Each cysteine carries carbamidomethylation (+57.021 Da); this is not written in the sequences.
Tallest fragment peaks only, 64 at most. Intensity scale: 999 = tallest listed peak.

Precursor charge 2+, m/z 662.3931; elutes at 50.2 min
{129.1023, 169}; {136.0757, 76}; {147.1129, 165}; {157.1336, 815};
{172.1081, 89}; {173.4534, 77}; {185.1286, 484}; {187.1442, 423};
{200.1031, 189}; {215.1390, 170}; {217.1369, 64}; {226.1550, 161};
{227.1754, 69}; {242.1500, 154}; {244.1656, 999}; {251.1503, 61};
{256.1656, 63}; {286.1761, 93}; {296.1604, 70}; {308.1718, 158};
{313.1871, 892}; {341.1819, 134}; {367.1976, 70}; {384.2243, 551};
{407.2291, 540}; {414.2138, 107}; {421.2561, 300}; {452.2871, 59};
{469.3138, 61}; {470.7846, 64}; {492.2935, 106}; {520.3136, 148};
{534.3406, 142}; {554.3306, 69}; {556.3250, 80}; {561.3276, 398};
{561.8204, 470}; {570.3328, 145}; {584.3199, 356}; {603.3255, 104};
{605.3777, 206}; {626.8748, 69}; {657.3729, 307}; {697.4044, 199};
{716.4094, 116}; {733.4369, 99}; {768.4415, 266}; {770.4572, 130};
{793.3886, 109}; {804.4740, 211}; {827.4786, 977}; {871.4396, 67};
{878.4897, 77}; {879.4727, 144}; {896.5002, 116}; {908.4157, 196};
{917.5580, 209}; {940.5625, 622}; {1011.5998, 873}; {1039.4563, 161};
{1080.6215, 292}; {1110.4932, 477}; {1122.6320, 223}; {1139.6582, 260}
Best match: ALQALGLHIYPK (confidence 0.99)
PTMs: none
Theoretical neutral mass: 1322.7711 Da
Matched intensity: 71%
Source protein: Aminotransferase (SMUL_2665, A0AA86ANF0)
Neutral mass: 1322.772 Da
Order taken from the database: none
Fragment annotation:
147.1129 y1
244.1656 y2
407.2291 y3
520.3136 y4
657.3729 y5
770.4572 y6
827.4786 y7
940.5625 y8
470.7846 y8++
1011.5998 y9
1139.6582 y10
570.3328 y10++
626.8748 y11++
185.1286 b2
313.1871 b3
384.2243 b4
554.3306 b6
804.4740 b8
917.5580 b9
1080.6215 b10
129.1023 y1-H2O
226.1550 y2-H2O
1122.6320 y10-NH3
561.8204 y10-NH3++
296.1604 b3-NH3
367.1976 b4-NH3
157.1336 a2
172.1081 int(QA-CO)
200.1031 int(QA)
242.1500 int(LQ)
251.1503 int(LH)
308.1718 int(GLH)
414.2138 int(HIY)
421.2561 int(LGLH)
136.0757 imm. Y
Another precursor seems to contribute: TIAMDMSEGLTR, 2+, precursor 662.82. Ions: b2 215.1390, b3 286.1761, y7 793.3886, y8 908.4157, y9 1039.4563, y10 1110.4932

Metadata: The study's record names Sulfurospirillum multivorans and Sulfurospirillum cavolei NBRC 109482. Proteolytic enzyme: trypsin. Instrument and fragmentation method: Orbitrap Fusion, HCD.